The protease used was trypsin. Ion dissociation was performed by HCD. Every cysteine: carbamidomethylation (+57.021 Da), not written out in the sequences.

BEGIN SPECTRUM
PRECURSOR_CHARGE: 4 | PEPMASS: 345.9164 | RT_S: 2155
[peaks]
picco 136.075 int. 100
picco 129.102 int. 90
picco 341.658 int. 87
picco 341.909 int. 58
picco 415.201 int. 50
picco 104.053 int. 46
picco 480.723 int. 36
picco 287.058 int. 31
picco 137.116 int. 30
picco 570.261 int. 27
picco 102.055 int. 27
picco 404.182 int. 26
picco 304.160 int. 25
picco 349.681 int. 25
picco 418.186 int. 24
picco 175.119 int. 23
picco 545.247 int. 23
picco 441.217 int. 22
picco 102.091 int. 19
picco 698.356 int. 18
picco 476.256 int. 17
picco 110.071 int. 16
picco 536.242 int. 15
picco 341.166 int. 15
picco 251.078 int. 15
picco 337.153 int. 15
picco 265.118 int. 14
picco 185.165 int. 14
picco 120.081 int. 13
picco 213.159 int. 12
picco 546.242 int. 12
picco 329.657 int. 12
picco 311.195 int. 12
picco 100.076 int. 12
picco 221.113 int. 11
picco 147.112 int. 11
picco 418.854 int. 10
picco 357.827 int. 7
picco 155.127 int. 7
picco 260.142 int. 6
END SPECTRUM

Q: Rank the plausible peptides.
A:
1. KYEMMKEHER (confidence 99%)

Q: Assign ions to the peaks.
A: 102.055 -> immonium E | 104.053 -> immonium M | 110.071 -> immonium H | 136.075 -> immonium Y | 175.119 -> y1 | 221.113 -> y3^2 | 260.142 -> int. MK | 304.160 -> y2 | 341.166 -> y5-NH3^2 | 341.658 -> precursor-NH3^4 | 341.909 -> precursor-NH3^4 M+1 | 349.681 -> y5^2 | 404.182 -> b3-NH3 | 415.201 -> y6^2 | 418.186 -> y9^3 | 441.217 -> y3 | 480.723 -> y7^2 | 536.242 -> y8-H2O^2 | 545.247 -> y8^2 | 570.261 -> y4 | 698.356 -> y5